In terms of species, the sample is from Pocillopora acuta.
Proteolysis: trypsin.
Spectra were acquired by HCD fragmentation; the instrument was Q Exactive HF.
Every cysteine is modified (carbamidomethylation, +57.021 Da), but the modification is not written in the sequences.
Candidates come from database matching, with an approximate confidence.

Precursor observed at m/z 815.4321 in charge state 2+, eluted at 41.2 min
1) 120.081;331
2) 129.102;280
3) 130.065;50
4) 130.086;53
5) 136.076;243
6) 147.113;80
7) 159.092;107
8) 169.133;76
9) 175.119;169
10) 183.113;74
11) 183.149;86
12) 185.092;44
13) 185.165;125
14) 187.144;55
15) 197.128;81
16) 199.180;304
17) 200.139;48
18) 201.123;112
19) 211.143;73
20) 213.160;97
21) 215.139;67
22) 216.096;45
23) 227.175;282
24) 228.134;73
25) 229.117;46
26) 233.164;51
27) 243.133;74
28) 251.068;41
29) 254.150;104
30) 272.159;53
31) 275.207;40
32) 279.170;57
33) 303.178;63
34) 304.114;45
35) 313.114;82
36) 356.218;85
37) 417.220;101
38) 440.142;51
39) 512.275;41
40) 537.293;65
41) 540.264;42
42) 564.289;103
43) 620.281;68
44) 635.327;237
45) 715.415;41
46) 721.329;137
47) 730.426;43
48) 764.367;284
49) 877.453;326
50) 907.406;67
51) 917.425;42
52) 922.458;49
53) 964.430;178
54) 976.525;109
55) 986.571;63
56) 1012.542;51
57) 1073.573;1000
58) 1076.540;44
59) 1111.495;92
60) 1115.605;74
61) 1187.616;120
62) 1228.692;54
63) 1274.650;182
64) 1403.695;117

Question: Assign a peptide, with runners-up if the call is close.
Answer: LLESNPVLEAFGNAR (99%)

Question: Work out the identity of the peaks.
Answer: 175.119 -> y1, 417.220 -> y4, 564.289 -> y5, 635.327 -> y6, 764.367 -> y7, 877.453 -> y8, 976.525 -> y9, 1073.573 -> y10, 537.293 -> y10++, 1187.616 -> y11, 1274.650 -> y12, 1403.695 -> y13, 227.175 -> b2, 356.218 -> b3, 540.264 -> b5-NH3, 199.180 -> a2, 169.133 -> internal PV-CO, 185.165 -> internal VL-CO, 197.128 -> internal PV, 213.160 -> internal VL, 215.139 -> internal LE-CO, 243.133 -> internal LE, 120.081 -> imm F